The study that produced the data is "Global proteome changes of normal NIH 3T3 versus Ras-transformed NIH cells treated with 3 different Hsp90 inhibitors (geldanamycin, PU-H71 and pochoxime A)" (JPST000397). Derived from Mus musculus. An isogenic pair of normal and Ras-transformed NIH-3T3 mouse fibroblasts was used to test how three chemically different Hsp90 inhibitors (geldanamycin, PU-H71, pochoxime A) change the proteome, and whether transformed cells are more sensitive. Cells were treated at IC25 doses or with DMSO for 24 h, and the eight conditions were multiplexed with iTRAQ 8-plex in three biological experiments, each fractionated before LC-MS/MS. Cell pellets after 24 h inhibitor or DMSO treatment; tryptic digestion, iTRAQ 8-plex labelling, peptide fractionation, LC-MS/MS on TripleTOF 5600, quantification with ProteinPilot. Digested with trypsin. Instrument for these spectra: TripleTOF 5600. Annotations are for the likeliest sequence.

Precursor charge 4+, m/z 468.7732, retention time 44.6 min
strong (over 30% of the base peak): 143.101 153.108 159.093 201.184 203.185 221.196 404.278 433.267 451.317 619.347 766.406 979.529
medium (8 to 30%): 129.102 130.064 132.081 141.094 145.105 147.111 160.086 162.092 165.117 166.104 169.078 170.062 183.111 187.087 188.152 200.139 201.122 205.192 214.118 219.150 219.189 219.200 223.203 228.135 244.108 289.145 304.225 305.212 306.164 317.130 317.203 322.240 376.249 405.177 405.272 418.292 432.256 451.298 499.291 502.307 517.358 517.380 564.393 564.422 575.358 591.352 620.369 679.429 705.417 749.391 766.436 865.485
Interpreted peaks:
m/z 451.317: y1 +K[iTRAQ8plex]
m/z 564.393: y2 +I
m/z 679.429: y3 +D
m/z 433.267: b1 +[iTRAQ8plex]-Q
m/z 619.347: b2 +W
m/z 766.406: b3 +F
m/z 865.485: b4 +V
m/z 979.529: b5 +N
m/z 749.391: b3-NH3
m/z 405.272: a1
m/z 591.352: a2
m/z 159.093: Imm-W
m/z 305.212: cleaved tag
Best hit: [iTRAQ8plex]-QWFVNITDIK[iTRAQ8plex] 99%
Mods: an iTRAQ 8-plex tag on the N-terminus and an iTRAQ 8-plex tag on K10; Formula: C74[13C]14H138N20[15N]2O22; Bonds covered: 8 of 9; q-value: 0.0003; Stretches of unproven order: I6-T7